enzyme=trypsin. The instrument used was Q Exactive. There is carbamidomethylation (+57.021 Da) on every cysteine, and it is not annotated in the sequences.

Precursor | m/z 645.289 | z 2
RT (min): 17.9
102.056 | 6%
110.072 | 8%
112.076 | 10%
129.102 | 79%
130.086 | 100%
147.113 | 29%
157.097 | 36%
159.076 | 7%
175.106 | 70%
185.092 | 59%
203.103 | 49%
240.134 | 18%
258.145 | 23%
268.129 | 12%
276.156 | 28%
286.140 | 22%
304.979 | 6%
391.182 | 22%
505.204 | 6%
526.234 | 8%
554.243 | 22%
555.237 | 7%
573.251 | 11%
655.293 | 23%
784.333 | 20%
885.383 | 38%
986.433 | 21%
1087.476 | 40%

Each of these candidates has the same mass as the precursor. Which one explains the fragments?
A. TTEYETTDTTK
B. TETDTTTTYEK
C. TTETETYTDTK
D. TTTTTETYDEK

Selected: D, TTTTTETYDEK.

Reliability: very high, 99%
Ion assignments: y1 147.113, y2 276.156, y3 391.182, y4 554.243, y5 655.293, y6 784.333, y7 885.383, y8 986.433, y9 1087.476, b2 203.103, y1-H2O 129.102, y1-NH3 130.086, y2-H2O 258.145, b2-H2O 185.092, b3-H2O 286.140, a2 175.106, imm. E 102.056